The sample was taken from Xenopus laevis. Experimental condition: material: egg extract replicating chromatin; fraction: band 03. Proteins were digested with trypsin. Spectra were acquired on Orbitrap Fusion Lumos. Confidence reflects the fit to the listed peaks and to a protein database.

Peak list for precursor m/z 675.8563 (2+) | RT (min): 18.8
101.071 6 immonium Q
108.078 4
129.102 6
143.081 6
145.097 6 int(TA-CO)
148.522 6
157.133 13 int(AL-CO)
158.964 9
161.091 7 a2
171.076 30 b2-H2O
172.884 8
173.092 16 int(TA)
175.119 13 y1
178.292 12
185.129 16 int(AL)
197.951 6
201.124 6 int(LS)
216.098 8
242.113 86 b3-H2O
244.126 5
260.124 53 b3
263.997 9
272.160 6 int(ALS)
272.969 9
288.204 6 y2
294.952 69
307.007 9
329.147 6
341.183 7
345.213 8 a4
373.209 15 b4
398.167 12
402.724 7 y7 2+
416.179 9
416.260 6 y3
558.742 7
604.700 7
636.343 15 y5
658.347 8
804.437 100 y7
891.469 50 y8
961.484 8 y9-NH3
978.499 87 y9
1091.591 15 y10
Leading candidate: STALSSPAGYQLR (very strong)
PTMs: none
Formula: C58H95N17O20
Mass error: +3.0 ppm
Matched intensity: 72%
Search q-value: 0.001
Observed mass: 1349.698 Da